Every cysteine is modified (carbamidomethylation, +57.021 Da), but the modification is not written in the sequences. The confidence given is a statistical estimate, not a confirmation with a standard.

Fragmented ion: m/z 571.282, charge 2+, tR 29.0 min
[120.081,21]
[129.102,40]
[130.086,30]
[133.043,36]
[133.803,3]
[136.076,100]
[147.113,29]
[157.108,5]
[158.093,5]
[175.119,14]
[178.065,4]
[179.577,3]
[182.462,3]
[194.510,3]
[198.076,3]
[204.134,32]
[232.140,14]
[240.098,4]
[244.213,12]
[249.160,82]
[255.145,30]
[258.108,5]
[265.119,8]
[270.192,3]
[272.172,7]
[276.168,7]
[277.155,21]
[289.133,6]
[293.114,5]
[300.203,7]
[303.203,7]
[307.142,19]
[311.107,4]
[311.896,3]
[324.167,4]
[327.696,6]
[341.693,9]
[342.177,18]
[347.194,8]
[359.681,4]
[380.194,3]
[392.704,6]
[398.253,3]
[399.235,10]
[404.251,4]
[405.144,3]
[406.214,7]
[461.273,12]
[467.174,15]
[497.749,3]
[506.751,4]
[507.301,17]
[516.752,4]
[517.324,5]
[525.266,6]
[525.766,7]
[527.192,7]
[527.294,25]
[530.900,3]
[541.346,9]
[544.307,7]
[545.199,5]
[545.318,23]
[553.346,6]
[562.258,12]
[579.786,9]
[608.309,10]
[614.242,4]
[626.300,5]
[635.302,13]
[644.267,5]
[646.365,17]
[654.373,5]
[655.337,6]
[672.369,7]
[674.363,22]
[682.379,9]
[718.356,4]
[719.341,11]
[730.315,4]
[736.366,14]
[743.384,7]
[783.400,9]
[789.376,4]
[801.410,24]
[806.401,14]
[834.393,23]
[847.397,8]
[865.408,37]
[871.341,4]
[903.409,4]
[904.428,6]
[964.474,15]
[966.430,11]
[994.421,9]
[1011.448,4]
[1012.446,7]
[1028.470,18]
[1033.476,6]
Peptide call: LYEQM[+15.9949]GTVGK - very high
Modifications: oxidation on M5
Elemental formula: C49H80N12O17S
Monoisotopic mass: 1140.5485 Da
Explained intensity: 44%
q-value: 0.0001
Source protein: EF-hand domain-containing protein (EHI_106260, B1N3J3)
Position in protein: 2279-2288
Ions assigned: 136.076 -> imm(Y) | 249.160 -> a2 | 129.102 -> y1-H2O | 865.408 -> y8 | 204.134 -> y2 | 130.086 -> y1-NH3 | 147.113 -> y1 | 801.410 -> y8-CH4SO | 277.155 -> b2 | 1028.470 -> y9 | 964.474 -> y9-CH4SO | 736.366 -> y7 | 461.273 -> y5 | 719.341 -> y7-NH3 | 608.309 -> y6 | 847.397 -> y8-H2O | 303.203 -> y3 | 672.369 -> y7-CH4SO | 544.307 -> y6-CH4SO | 404.251 -> y4 | 359.681 -> y7-H2O²⁺ | 1011.448 -> y9-NH3 | 718.356 -> y7-H2O | 405.144 -> int(EQM[+15.9949])

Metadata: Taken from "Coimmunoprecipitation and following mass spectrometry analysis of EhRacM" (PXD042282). In terms of species, the sample is from Entamoeba histolytica HM-1:IMSS. Recorded for this sample: strain: HM-1:IMSS; material: trophozoites; genotype: empty vector (pEhEx-HA mock); treatment: DSP crosslinking; medium: BIS medium; extract: anti-HA co-immunoprecipitation eluate. Protein cleavage by trypsin. Analysis was carried out on Orbitrap Fusion Lumos.